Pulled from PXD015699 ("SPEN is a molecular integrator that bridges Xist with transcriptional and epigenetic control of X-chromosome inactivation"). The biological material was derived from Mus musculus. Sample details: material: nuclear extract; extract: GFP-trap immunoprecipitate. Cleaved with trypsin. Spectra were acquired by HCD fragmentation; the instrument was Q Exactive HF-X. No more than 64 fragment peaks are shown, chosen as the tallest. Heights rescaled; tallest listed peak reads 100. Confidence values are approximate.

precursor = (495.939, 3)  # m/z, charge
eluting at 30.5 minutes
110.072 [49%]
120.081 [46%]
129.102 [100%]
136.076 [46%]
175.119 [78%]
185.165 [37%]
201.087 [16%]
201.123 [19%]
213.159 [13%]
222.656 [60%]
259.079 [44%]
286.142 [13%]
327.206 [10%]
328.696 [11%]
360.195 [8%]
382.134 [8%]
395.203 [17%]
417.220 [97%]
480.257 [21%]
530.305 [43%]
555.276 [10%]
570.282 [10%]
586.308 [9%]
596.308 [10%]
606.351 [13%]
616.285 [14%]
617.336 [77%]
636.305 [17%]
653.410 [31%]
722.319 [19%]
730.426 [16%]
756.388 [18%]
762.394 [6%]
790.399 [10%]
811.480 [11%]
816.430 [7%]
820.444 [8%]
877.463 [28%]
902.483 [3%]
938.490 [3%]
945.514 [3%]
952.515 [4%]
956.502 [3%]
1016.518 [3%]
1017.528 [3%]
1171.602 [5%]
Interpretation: VSKPESQLSLGGQR
Probability correct: 99%
Chemical formula: C62H108N20O22
Bonds covered: 8 of 13
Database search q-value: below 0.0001
Precursor neutral mass: 1484.795 Da
Assignments: 417.220 y4+, 175.119 y1+, 617.336 y6+, 530.305 y5+, 756.388 b7+, 730.426 y7+, 555.276 internal PESQL, 586.308 y11++, 360.195 y3+, 1171.602 y11+, 956.502 b9+, 938.490 b9-H2O+, 945.514 y9+